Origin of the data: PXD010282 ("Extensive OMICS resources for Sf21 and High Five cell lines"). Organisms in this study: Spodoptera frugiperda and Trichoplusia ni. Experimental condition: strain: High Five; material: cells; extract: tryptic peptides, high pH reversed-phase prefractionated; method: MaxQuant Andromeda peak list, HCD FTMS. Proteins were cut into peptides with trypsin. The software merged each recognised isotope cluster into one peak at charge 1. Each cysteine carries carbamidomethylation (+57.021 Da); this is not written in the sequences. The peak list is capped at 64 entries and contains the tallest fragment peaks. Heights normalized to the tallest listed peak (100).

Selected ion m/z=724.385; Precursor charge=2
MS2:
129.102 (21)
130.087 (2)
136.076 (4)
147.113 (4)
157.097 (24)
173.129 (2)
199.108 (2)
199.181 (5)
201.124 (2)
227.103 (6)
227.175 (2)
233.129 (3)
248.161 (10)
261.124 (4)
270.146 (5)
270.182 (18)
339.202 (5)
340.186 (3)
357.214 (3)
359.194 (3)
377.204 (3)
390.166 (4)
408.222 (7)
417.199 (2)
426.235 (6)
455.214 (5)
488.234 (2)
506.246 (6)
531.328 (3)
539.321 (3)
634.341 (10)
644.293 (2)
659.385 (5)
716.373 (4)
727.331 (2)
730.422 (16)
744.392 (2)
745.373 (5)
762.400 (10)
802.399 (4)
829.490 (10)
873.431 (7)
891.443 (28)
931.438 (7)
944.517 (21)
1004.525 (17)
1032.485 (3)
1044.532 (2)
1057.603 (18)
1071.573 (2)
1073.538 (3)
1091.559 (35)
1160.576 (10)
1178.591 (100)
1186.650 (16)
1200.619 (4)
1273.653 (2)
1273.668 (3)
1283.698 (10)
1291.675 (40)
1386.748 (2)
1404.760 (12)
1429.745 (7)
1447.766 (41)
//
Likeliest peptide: [Carbamyl]-IISSIEQKEETK - highly likely
Modifications: carbamylation on the N-terminus
Calculated monoisotopic mass: 1446.7566 Da
Explained intensity: 68%
Measured neutral mass: 1446.755 Da
Order not fixed by the main ion series: none
Assignments: 129.102 a(1); 130.087 y(1)-NH3; 147.113 y(1); 157.097 b(1); 173.129 int IS-CO; 201.124 int IS; 248.161 y(2); 270.182 b(2); 339.202 b(3)-H2O; 357.214 b(3); 359.194 y(3)-H2O; 377.204 y(3); 417.199 int SSIE; 426.235 b(4)-H2O; 488.234 y(4)-H2O; 506.246 y(4); 539.321 b(5)-H2O; 634.341 y(5); 744.392 y(6)-H2O; 745.373 y(6)-NH3; 762.400 y(6); 873.431 y(7)-H2O; 891.443 y(7); 1004.525 y(8); 1071.573 b(9); 1091.559 y(9); 1160.576 y(10)-H2O; 1178.591 y(10); 1200.619 b(10); 1273.668 y(11)-H2O; 1291.675 y(11); 1447.766 p